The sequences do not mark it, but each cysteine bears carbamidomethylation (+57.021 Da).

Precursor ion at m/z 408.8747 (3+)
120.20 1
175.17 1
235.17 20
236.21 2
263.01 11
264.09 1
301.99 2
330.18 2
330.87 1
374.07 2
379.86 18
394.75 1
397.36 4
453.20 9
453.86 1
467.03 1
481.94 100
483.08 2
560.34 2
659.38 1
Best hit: DFGFVHFAER
Conf.: 0.98
Also possible: none
Chemical formula: C58H77N15O15
Calculated mass: 1223.5724 Da
Error: +24.4 ppm
Explained intensity: 87%
Bonds covered: 3 of 9
Stretches of unproven order: D1-F2, V5-R10
Interpreted peaks: 235.17: a2; 263.01: b2; 379.86: y6 2+; 453.20: y7 2+; 481.94: y8 2+

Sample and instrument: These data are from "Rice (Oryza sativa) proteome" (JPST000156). The sample comes from Oryza sativa. Experimental condition: material: undifferentiated cultured cells; extract: tryptic digest; fraction: SCX fraction 5. Peptides were generated by digestion with trypsin. Data were collected on LTQ Orbitrap. Expect fragment mass errors of up to 0.5 m/z.